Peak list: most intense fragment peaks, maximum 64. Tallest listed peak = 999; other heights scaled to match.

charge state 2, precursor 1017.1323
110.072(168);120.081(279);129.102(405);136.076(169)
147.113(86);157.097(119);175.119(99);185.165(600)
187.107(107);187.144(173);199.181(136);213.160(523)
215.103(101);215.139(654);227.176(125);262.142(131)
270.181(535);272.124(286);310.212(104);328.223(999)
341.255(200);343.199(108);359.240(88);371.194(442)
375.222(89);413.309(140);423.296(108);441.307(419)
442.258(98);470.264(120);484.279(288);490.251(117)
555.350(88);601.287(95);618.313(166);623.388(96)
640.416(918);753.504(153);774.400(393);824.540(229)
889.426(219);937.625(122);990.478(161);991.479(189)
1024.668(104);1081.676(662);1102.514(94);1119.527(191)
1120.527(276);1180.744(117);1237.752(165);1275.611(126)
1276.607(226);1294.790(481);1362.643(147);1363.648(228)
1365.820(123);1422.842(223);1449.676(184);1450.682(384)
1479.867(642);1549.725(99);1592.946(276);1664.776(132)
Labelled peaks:
175.119 → y_1+ +R
359.240 → y_3+ +AL
640.416 → y_6+ +PLA
753.504 → y_7+ +I
824.540 → y_8+ +A
937.625 → y_9+ +L
1081.676 → y_11+ +GS
1180.744 → y_12+ +V
1237.752 → y_13+ +G
1294.790 → y_14+ +G
1365.820 → y_15+ +A
1422.842 → y_16+ +G
1479.867 → y_17+ +G
1592.946 → y_18+ +I
215.139 → b_2+ +TL
328.223 → b_3+ +L
441.307 → b_4+ +I
623.388 → y_6-NH3+
310.212 → b_3-H2O+
423.296 → b_4-H2O+
187.144 → a_2+
129.102 → int. GV-CO
157.097 → int. GV
199.181 → int. LL-CO
227.176 → int. LL
Match: TLLIIGGAGGVGSLAIPLAALR
Assignment confidence: 0.99
Alternatives: none close
Modified residues: none
Formula: C93H165N25O25
Monoisotopic mass: 2032.2408 Da
Measured neutral mass: 2032.250 Da

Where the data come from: The proteins were cleaved with trypsin. Acquisition details: instrument Q Exactive, fragmentation HCD.